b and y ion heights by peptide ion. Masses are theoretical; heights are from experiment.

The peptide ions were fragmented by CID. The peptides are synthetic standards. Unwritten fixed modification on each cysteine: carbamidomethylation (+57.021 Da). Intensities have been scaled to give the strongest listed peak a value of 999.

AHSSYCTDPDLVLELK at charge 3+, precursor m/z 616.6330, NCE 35
192.087,3 "b4++"
195.123,3 "y3++"
209.103,9 "b2+"
260.197,52 "y2+"
273.619,5 "b5++"
296.135,7 "b3+"
301.200,3 "y5++"
353.634,123 "b6++"
357.742,3 "y6++"
383.167,8 "b4+"
389.239,91 "y3+"
404.158,83 "b7++"
415.255,5 "y7++"
461.672,548 "b8++"
463.781,999 "y8++"
502.324,206 "y4+"
510.198,54 "b9++"
521.295,190 "y9++"
546.231,102 "b5+"
567.711,76 "b10++"
571.819,118 "y10++"
601.392,199 "y5+"
624.253,61 "b11++"
651.834,49 "y11++"
673.788,249 "b12++"
706.261,192 "b6+"
714.476,99 "y6+"
730.330,197 "b13++"
733.366,9 "y12++"
776.882,5 "y13++"
794.851,204 "b14++"
807.309,84 "b7+"
820.398,22 "y14++"
829.503,65 "y7+"
851.393,123 "b15++"
922.336,556 "b8+"
926.556,893 "y8+"
1019.389,8 "b9+"
1041.583,87 "y9+"
1134.416,11 "b10+"
1142.630,50 "y10+"
1247.500,3 "b11+"
1346.568,2 "b12+"

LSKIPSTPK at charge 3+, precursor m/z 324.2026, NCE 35
122.586,1 "y2++"
147.113,6 "y1+"
165.113,1 "b3++"
173.110,29 "y3++"
201.123,37 "b2+"
221.655,6 "b4++"
244.166,24 "y2+"
265.153,118 "y5++"
270.181,17 "b5++"
313.697,11 "b6++"
329.218,37 "b3+"
345.213,23 "y3+"
364.221,5 "b7++"
385.742,116 "y7++"
412.747,9 "b8++"
429.258,999 "y8++"
432.245,30 "y4+"
442.302,44 "b4+"
529.298,115 "y5+"
539.355,1 "b5+"
626.387,2 "b6+"
642.382,34 "y6+"
727.435,1 "b7+"

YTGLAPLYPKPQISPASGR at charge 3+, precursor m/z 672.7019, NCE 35
232.140,1 "y2+"
244.135,1 "y5++"
265.118,17 "b2+"
287.651,1 "y6++"
319.172,1 "y3+"
322.140,11 "b3+"
344.193,3 "y7++"
390.210,12 "y4+"
408.222,6 "y8++"
435.224,29 "b4+"
456.749,7 "y9++"
487.262,9 "y5+"
506.261,120 "b5+"
520.796,3 "y10++"
569.322,68 "y11++"
574.294,8 "y6+"
601.334,4 "b11++"
603.314,4 "b6+"
650.854,44 "y12++"
665.364,3 "b12++"
687.378,4 "y7+"
707.396,22 "y13++"
716.398,8 "b7+"
721.906,2 "b13++"
755.922,999 "y14++"
765.422,13 "b14++"
791.441,281 "y15++"
813.948,1 "b15++"
815.437,11 "y8+"
849.467,3 "b16++"
876.494,204 "y17++"
879.461,20 "b8+"
912.490,8 "y9+"
921.493,1 "b18++"
927.018,17 "y18++"
976.514,1 "b9+"
1040.585,1 "y10+"
1104.609,2 "b10+"
1137.637,3 "y11+"
1201.662,1 "b11+"
1329.720,1 "b12+"
1529.836,1 "b14+"

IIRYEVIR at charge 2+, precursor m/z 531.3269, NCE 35
175.119,401 "y1+"
227.175,62 "b2+"
288.203,51 "y2+"
338.195,43 "b5++"
340.192,2 "y5++"
383.277,180 "b3+"
387.271,554 "y3+"
418.243,107 "y6++"
444.271,29 "b7++"
474.785,108 "y7++"
516.314,201 "y4+"
546.340,44 "b4+"
675.382,631 "b5+"
679.377,678 "y5+"
774.451,678 "b6+"
835.478,22 "y6+"
887.535,999 "b7+"
948.562,2 "y7+"

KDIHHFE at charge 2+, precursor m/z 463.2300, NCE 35
148.060,51 "y1+"
244.129,80 "b2+"
247.640,3 "b4++"
285.127,78 "y4++"
295.129,628 "y2+"
316.169,96 "b5++"
341.669,27 "y5++"
357.213,103 "b3+"
389.703,999 "b6++"
399.182,205 "y6++"
432.188,644 "y3+"
494.272,390 "b4+"
569.247,216 "y4+"
631.331,716 "b5+"
682.331,288 "y5+"
778.399,87 "b6+"
797.358,669 "y6+"